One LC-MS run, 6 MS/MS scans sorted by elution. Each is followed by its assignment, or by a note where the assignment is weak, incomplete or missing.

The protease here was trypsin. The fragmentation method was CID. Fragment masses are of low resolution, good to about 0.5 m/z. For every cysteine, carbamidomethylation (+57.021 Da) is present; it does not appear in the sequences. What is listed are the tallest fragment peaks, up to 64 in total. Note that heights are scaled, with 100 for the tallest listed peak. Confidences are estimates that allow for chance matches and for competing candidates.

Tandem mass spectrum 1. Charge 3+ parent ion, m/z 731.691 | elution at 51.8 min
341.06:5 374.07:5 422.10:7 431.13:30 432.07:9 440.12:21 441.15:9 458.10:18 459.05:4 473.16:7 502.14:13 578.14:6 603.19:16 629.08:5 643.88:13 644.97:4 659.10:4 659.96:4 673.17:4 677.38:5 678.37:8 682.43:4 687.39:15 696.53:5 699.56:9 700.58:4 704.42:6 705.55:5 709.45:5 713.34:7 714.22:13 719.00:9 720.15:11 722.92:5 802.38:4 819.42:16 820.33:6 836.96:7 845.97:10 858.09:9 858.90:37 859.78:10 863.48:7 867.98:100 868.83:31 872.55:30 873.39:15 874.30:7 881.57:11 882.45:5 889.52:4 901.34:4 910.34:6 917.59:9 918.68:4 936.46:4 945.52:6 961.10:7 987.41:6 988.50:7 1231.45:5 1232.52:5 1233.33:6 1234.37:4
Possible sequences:
#1 SLASVPQQ(+0.98)NGFSGVSETAGAQR as its M+1 isotope [0.50]
#2 SLASVPQ(+0.98)QNGFSGVSETAGAQR as its M+1 isotope [0.40]
Annotated peaks for the first candidate:
* 341.06 = b4-H2O
* 374.07 = y3
* 431.13 = y4
* 432.07 = y4 iso1
* 440.12 = b5-H2O
* 441.15 = b5-H2O iso1
* 458.10 = b5
* 459.05 = b5 iso1
* 502.14 = y5
* 603.19 = y6
* 687.39 = b14++
* 714.22 = y7-H2O
* 819.42 = y16++ or y8
* 845.97 = b17++
* 858.90 = y17-H2O++
* 867.98 = y17++
* 872.55 = b18-H2O++
* 881.57 = b18++
* 917.59 = y18++
* 945.52 = b20++

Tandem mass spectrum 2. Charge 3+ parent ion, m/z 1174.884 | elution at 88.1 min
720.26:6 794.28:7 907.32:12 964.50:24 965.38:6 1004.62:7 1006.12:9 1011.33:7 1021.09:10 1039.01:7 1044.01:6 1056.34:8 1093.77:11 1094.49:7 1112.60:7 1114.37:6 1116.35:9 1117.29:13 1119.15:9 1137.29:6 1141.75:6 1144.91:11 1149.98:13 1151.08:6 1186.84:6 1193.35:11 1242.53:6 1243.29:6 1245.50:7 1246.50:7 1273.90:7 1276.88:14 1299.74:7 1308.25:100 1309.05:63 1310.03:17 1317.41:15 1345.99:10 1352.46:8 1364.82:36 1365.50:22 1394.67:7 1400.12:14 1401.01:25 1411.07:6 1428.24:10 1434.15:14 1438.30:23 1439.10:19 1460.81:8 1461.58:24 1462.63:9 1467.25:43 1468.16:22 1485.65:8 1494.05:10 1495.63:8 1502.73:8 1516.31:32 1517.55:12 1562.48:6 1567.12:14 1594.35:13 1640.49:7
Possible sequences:
#1 IEFEQFLPM(+15.99)MQAISNNKDQGGYEDFVEGLR as its M+1 isotope [0.75]
#2 IEFEQFLPM(+15.99)MQAISNNKDQ(+0.98)GGYEDFVEGLR [0.05]
Annotated peaks for the first candidate:
* 720.26 = y6
* 794.28 = b6
* 907.32 = b7
* 964.50 = y8 or y17++
* 1021.09 = y18++
* 1056.34 = y19++
* 1093.77 = y28+++
* 1308.25 = y23++
* 1352.46 = y12-NH3
* 1364.82 = y24++
* 1438.30 = y25++
* 1567.12 = y27++
* 1640.49 = y28++

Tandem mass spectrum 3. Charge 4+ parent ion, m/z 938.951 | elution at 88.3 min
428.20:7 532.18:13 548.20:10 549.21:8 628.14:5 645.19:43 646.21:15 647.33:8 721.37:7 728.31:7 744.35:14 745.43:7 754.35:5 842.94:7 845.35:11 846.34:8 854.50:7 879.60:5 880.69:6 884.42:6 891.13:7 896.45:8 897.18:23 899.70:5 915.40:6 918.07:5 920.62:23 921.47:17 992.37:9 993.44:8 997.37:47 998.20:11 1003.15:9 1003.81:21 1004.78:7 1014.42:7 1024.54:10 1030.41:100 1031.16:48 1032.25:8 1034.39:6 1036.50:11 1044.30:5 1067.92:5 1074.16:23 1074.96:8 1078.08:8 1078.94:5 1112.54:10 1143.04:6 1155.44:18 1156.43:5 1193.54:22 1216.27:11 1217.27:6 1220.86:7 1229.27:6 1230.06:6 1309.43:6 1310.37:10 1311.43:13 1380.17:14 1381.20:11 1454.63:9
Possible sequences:
#1 RAGAEGSSNVFSMFDQTQIQEFKEAFTVIDQ(+0.98)NR as its M+1 isotope [0.50]
#2 RAGAEGSSNVFSMFDQTQIQ(+0.98)EFKEAFTVIDQNR as its M+1 isotope [0.25]
Annotated peaks for the first candidate:
* 721.37 = b14++
* 728.31 = y6-NH3
* 842.94 = b16++
* 884.42 = b17-H2O++
* 997.37 = b27-H2O+++
* 1003.15 = b27+++
* 1030.41 = b28-H2O+++
* 1074.16 = b29+++
* 1078.08 = b20++
* 1112.54 = b30+++
* 1155.44 = b31+++
* 1193.54 = y10
* 1216.27 = b22++
* 1380.17 = b25++

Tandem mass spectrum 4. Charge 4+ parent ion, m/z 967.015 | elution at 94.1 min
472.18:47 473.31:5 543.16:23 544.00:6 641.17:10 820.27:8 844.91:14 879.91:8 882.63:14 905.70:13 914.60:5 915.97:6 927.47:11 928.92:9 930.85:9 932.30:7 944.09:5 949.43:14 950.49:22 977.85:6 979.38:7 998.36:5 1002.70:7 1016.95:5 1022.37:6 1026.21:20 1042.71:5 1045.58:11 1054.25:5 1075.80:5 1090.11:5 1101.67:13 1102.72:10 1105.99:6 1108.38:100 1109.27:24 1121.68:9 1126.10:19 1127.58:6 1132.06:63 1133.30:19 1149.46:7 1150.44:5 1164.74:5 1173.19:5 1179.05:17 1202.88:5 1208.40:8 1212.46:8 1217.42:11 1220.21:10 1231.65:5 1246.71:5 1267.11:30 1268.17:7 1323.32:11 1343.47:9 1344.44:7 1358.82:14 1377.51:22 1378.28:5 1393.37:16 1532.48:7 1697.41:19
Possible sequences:
#1 TSAAPGGVPLQPQDLEFTKLPN(+0.98)GLVIASLENYAPLSR [0.80]
#2 TSAAPGGVPLQPQ(+0.98)DLEFTKLPNGLVIASLENYAPLSR [0.05]
Annotated peaks for the first candidate:
* 472.18 = y4
* 473.31 = y4 iso1
* 543.16 = y5
* 544.00 = y5 iso1
* 641.17 = b8
* 820.27 = y7
* 905.70 = b18++
* 932.30 = y8-NH3
* 949.43 = y8
* 979.38 = b11
* 1016.95 = b20-H2O++
* 1026.21 = b20++
* 1108.38 = y30+++ or b32+++
* 1132.06 = b22++
* 1149.46 = y10
* 1150.44 = y10 iso1
* 1179.05 = y33+++
* 1217.42 = y22++ or b24++
* 1267.11 = b25++
* 1323.32 = b26++
* 1358.82 = b27++
* 1393.37 = b28-H2O++
* 1697.41 = b33++

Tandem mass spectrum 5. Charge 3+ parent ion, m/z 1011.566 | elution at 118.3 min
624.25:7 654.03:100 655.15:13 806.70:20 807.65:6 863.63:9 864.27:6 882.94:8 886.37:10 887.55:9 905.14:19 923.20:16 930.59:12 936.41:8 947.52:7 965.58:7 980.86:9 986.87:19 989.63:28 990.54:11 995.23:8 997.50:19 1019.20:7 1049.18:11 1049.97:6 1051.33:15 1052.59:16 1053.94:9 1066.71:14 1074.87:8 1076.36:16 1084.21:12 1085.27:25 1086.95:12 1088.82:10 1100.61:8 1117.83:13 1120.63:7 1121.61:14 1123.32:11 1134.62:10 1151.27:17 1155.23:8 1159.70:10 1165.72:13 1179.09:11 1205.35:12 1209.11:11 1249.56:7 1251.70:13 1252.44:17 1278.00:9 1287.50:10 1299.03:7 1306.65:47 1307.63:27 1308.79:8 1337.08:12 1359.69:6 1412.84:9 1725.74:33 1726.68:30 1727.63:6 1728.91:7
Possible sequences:
#1 IVAVIGAVVDVQFDEGLPPILNALEVQGR as its M+1 isotope [0.55]
Annotated peaks:
* 624.25 = b7
* 654.03 = y12++
* 863.63 = b17++
* 886.37 = y8
* 989.63 = y18-H2O++
* 1121.61 = b22-H2O++
* 1155.23 = y21++
* 1287.50 = b25++
* 1306.65 = y12
* 1307.63 = y12 iso1
* 1337.08 = b26++
* 1725.74 = b17
* 1726.68 = b17 iso1

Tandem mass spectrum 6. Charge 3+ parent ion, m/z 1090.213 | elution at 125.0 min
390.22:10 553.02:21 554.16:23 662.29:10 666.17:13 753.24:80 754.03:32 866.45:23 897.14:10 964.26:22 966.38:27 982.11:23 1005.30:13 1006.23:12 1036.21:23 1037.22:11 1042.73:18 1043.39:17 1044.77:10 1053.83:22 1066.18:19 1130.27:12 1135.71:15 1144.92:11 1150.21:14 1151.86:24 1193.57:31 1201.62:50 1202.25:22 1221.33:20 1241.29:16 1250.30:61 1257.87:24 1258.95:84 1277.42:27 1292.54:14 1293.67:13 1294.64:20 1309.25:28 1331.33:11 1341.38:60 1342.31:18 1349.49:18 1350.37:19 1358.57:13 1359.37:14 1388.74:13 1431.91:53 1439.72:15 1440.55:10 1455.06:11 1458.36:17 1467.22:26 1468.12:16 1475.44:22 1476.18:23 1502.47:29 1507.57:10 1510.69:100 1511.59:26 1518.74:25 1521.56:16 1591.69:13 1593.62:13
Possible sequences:
#1 MTQIMFETFNVPAM(+15.99)YVAIQ(+0.98)AVLSLYASGR [0.25]
#2 MTQIMFETFNVPAM(+15.99)YVAIQAVLSLYASGR as its M+1 isotope [0.15]
Annotated peaks for the first candidate:
* 390.22 = y4
* 553.02 = y5
* 666.17 = y6
* 753.24 = y7
* 866.45 = y8
* 964.26 = b8-H2O or y18++
* 982.11 = b8
* 1036.21 = y10
* 1037.22 = y10 iso1
* 1043.39 = b18-H2O++
* 1193.57 = b21-H2O++ or b21-NH3++
* 1201.62 = b21++
* 1258.95 = y23++ or b22++
* 1349.49 = y13
* 1358.57 = b24++
* 1439.72 = b12
* 1440.55 = b12 iso1
* 1455.06 = y26++
* 1510.69 = b13
* 1511.59 = b13 iso1
* 1518.74 = y27++